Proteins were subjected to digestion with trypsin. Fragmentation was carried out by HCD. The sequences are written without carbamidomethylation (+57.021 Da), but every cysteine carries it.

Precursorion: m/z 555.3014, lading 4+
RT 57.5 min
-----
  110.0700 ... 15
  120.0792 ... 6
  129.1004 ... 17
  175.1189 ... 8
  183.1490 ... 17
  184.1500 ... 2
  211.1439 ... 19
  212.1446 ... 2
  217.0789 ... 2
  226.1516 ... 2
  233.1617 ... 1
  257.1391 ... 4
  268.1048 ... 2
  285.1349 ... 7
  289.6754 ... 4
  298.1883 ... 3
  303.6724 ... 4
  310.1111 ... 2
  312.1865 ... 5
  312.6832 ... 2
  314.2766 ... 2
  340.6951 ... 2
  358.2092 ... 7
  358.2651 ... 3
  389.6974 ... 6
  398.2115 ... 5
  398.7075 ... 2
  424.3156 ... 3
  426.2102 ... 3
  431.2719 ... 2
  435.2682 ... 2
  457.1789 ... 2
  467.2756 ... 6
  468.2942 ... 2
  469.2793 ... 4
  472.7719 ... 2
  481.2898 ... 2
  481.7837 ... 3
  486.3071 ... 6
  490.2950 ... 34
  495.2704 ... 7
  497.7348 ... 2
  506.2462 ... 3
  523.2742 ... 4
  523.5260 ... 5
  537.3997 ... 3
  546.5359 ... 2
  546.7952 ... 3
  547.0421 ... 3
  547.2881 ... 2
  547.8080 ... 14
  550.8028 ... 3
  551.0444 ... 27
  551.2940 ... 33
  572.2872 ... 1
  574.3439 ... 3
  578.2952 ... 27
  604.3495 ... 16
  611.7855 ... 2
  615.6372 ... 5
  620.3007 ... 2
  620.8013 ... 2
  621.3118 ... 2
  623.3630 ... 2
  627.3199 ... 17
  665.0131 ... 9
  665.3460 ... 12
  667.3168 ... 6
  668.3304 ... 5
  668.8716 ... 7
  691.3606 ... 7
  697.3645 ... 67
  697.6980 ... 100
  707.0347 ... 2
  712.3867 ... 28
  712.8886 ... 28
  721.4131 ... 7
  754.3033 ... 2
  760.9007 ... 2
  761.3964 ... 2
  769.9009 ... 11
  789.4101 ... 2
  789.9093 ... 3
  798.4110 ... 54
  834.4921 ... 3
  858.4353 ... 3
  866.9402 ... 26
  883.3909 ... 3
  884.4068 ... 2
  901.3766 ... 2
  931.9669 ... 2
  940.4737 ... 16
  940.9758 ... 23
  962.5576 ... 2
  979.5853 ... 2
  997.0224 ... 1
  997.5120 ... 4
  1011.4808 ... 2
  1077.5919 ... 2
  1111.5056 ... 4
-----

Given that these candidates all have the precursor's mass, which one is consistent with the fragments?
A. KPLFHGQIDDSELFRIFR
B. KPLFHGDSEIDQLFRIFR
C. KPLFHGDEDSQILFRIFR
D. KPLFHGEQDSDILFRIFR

Answer: B (KPLFHGDSEIDQLFRIFR). Matched b and y ions by option: 16 for A, 26 for B, 18 for C and 16 for D.

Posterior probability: 99%
Peak identities: 697.6980 is y17^3 M+1 | 697.3645 is y17^3 | 798.4110 is y13^2 | 490.2950 is y7^2 | 551.2940 is p-NH3^4 M+1 | 712.8886 is y11^2 M+1 | 712.3867 is y11^2 | 551.0444 is p-NH3^4 | 578.2952 is y14^3 | 866.9402 is y14^2 | 940.9758 is y15^2 M+1 | 211.1439 is internal PL | 627.3199 is y15^3 | 183.1490 is internal PL-CO | 940.4737 is y15^2 | 604.3495 is y9^2 | 110.0700 is H immonium | 547.8080 is y8^2 | 665.3460 is y16^3 M+1 | 769.9009 is y12^2 | 665.0131 is y16^3 | 175.1189 is y1 | 285.1349 is internal FH | 721.4131 is y5-NH3 | 358.2092 is internal PLF | 668.8716 is y10^2 | 495.2704 is internal PLFH | 486.3071 is b4 | 389.6974 is b7-NH3^2 | 120.0792 is F immonium | 667.3168 is internal PLFHGD | 523.5260 is y17^4 M+1 | 398.2115 is b7^2 | 312.1865 is b5^2 | 523.2742 is y17^4 | 469.2793 is b4-NH3 | 257.1391 is internal FH-CO | 303.6724 is b5-NH3^2 | 574.3439 is y4-NH3 | 858.4353 is y14-NH3^2 | 789.9093 is y13-H2O^2 M+1 | 481.7837 is y7-NH3^2 | 834.4921 is y6-NH3 | 506.2462 is b9^2 | 620.8013 is b11^2 M+1 | 212.1446 is internal PL M+1 | 620.3007 is b11^2 | 184.1500 is internal PL-CO M+1 | 435.2682 is y3 | 979.5853 is y7 | 468.2942 is b4-H2O | 497.7348 is b9-NH3^2 | 789.4101 is y13-H2O^2 | 931.9669 is y15-NH3^2 | 761.3964 is y12-H2O^2 M+1 | 1011.4808 is b9 | 1077.5919 is y8-NH3 | 623.3630 is b5 | 457.1789 is internal FHGD | 340.6951 is b6^2 | 226.1516 is b2 | 611.7855 is b11-NH3^2 | 760.9007 is y12-H2O^2 | 962.5576 is y7-NH3 | 997.0224 is y16^2